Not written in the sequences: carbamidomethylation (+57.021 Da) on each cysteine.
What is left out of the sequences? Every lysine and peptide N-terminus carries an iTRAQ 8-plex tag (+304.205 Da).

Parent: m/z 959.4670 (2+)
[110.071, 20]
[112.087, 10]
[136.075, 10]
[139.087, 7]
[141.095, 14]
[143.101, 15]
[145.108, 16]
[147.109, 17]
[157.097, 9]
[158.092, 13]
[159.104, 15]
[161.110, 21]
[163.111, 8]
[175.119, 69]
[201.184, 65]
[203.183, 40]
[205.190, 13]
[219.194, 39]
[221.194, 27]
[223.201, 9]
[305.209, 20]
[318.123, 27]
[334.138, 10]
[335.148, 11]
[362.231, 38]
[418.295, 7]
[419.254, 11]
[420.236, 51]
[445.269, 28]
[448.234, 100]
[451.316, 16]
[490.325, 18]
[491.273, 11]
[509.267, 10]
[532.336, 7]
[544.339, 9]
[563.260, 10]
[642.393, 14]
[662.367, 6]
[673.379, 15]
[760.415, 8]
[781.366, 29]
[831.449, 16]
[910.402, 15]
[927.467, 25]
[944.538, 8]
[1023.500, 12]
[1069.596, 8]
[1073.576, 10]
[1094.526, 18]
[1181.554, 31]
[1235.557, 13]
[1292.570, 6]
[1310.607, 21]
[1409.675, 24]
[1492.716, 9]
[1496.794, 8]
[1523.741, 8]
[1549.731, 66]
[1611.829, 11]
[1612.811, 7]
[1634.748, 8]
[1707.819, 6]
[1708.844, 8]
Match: GM[Oxidation]VESAIEFADICR (0.99)
Mods: oxidation on M2; Chemical formula: C74[13C]7H132N21[15N]O27S2; Calculated monoisotopic mass: 1916.9279 Da; Precursor mass error: -4.4 ppm; Share of listed intensity explained: 47%; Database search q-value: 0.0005; Residues the ladder does not order: F9-A10
Explained peaks:
y1	175.119
y2	335.148
y3	448.234
y4	563.260
y6	781.366
y7	910.402
y8	1023.500
y9	1094.526
y10	1181.554
y11	1310.607
y12	1409.675
b1	362.231
b2	509.267
y1-NH3	158.092
y2-NH3	318.123
y11-H2O	1292.570
y13-CH4SO	1492.716
b2-CH4SO	445.269
b3-CH4SO	544.339
b4-CH4SO	673.379
b5-CH4SO	760.415
b6-CH4SO	831.449
b7-CH4SO	944.538
b8-CH4SO	1073.576
parent-CH4SO++	927.467
FAD internal	334.138
Imm-R-NH3	112.087

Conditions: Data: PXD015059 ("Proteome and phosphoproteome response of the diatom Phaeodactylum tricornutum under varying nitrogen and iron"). Organism(s): Phaeodactylum tricornutum. The sample: material: cells. For digestion, trypsin was used. What were the spectra measured on? LTQ Orbitrap Velos.